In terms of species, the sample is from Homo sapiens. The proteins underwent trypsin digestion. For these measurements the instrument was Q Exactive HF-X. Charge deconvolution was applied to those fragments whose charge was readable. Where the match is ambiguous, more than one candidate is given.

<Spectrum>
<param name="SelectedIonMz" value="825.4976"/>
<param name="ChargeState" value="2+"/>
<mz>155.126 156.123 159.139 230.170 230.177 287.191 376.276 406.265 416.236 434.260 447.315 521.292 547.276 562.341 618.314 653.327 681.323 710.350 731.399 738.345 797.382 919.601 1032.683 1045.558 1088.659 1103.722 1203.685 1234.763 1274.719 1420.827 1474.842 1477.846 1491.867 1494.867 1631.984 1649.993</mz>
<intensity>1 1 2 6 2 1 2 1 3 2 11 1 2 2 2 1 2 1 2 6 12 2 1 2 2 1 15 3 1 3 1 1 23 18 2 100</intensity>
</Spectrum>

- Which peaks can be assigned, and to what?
    376.276 y1
  447.315 y2
  562.341 y3
  919.601 y4
  1032.683 y5
  1103.722 y6
  1234.763 y7
  287.191 b1
  416.236 b2
  547.276 b3
  618.314 b4
  731.399 b5
  1088.659 b6
  1203.685 b7
  1274.719 b8
  1649.993 precursor
  230.170 tag ion

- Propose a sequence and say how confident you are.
  [TMT6plex]-GEMALK[TMT6plex]DAK[TMT6plex] (99%)